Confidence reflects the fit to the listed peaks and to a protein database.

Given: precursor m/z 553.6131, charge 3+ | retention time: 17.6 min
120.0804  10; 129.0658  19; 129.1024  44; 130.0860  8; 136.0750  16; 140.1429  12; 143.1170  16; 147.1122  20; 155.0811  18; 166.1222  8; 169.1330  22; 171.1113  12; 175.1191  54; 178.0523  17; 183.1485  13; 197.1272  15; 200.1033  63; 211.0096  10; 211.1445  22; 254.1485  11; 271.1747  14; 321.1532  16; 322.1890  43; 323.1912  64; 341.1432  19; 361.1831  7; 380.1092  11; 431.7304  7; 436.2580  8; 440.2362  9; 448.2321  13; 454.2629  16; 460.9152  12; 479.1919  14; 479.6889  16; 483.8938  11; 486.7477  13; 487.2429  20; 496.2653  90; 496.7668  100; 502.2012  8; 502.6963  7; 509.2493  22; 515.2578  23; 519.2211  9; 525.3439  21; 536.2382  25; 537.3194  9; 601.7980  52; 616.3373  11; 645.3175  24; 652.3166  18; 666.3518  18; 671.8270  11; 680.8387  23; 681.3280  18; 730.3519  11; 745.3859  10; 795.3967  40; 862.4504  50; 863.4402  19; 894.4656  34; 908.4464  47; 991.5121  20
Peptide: GAAVASPDQPLHGGPER (prob. 99%)
Modified residues: none
Monoisotopic mass: 1657.8172 Da
Error: +0.1 ppm
Backbone bonds with an ion: 9 of 16
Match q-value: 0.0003
Explained peaks: {"200.1033": "b3+", "175.1191": "y1+", "601.7980": "y11++", "862.4504": "y8+", "645.3175": "y12++", "515.2578": "y5+", "680.8387": "y13++", "487.2429": "y9-NH3++", "129.0658": "b2+", "341.1432": "int PDQ", "652.3166": "y6+", "671.8270": "y13-H2O++", "431.7304": "y8++"}

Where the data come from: The sample was digested using trypsin. Fragmentation: HCD; instrument: LTQ Orbitrap Elite.